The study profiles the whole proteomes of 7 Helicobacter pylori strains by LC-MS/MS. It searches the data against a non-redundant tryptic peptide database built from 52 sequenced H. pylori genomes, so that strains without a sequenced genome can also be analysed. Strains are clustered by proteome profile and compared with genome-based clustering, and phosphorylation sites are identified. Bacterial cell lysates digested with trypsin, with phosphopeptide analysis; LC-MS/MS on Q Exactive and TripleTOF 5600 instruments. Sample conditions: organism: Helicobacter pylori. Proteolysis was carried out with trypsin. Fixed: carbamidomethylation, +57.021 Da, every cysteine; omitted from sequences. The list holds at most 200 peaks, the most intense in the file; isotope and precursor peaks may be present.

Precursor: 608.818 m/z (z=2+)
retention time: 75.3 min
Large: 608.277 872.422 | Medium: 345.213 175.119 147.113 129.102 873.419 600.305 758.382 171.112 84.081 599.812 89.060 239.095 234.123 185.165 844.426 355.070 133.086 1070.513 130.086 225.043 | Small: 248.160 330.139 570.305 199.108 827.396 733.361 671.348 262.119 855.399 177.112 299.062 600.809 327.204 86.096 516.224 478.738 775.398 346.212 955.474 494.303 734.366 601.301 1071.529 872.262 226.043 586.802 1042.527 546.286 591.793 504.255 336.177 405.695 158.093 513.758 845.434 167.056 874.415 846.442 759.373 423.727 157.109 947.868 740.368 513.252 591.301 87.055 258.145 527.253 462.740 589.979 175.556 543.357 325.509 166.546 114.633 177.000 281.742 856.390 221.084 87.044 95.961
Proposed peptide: RGLNETSNPTK
Confidence: 0.99
Lower-ranked matches: none
Matched intensity: 45%
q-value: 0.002
Measured neutral mass: 1215.621 Da
Identified fragments:
84.081 → immonium K-NH3
86.096 → immonium L/I
87.055 → immonium N
129.102 → y1-H2O+
130.086 → y1-NH3+
147.113 → y1+
171.112 → int. GL
199.108 → int. PT
248.160 → y2+
327.204 → y3-H2O+
336.177 → b6++
345.213 → y3+
527.253 → b10-NH3++
546.286 → y5+
570.305 → b5+
599.812 → prec-H2O++
600.305 → prec-NH3++
600.809 → prec-NH3++ M+1
671.348 → b6+
740.368 → b7-H2O+
758.382 → b7+
844.426 → a8+
845.434 → a8+ M+1
846.442 → a8+ M+2
855.399 → b8-NH3+
872.422 → b8+
873.419 → b8+ M+1
874.415 → b8+ M+2
1042.527 → y10-H2O+
1070.513 → b10+